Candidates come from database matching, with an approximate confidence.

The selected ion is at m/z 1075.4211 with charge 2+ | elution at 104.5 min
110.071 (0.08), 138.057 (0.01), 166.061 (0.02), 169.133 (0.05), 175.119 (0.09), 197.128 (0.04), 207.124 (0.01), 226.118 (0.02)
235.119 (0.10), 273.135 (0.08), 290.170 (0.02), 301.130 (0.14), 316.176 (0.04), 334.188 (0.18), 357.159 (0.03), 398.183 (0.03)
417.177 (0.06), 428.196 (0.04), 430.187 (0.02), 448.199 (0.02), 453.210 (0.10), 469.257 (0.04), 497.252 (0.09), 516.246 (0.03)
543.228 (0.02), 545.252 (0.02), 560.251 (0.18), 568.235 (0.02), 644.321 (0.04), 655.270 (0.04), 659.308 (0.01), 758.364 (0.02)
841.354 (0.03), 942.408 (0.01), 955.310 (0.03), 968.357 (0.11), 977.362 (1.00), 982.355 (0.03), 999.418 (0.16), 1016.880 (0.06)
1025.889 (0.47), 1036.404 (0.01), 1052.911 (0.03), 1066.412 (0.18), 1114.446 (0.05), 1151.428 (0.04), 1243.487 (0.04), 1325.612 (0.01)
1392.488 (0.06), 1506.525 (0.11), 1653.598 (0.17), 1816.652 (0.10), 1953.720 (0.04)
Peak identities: 175.12 -> y1+; 453.21 -> y3+; 568.24 -> y4+; 655.27 -> y5+; 841.35 -> y6+; 999.42 -> y8+; 1114.45 -> y9+; 1243.49 -> y10+; 1392.49 -> y11+; 1506.53 -> y12+; 1653.60 -> y13+; 1816.65 -> y14+; 1953.72 -> y15+; 977.36 -> y15++; 1025.89 -> y16++; 197.13 -> b2+; 334.19 -> b3+; 497.25 -> b4+; 644.32 -> b5+; 758.36 -> b6+; 1036.40 -> b8+; 1151.43 -> b9+; 968.36 -> y15-H2O++; 1016.88 -> y16-H2O++; 316.18 -> b3-H2O+; 169.13 -> a2+; 469.26 -> a4+; 1066.41 -> p-H2O++; 207.12 -> internal PH-CO; 235.12 -> internal PH; 273.14 -> internal HY-CO; 301.13 -> internal HY; 398.18 -> internal PHY; 448.20 -> internal HYF; 545.25 -> internal PHYF; 110.07 -> imm H
Proposed peptide: VPHYFNC[+45.9877]EDGTWSDYDR (very high, 99%)
Calculated mass: 2148.8306 Da
Precursor mass error: -1.4 ppm

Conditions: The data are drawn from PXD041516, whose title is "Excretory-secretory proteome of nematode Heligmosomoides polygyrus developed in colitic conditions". The sample was obtained from Heligmosomoides polygyrus bakeri. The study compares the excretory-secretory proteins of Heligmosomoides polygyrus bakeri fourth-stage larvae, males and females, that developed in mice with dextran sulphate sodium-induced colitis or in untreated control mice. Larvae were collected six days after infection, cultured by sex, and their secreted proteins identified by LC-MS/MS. Conditions of this sample: material: excretory-secretory products; time: L4 stage (6 days post infection). Proteolytic enzyme: trypsin. Tandem mass spectra were obtained on LTQ Orbitrap Elite.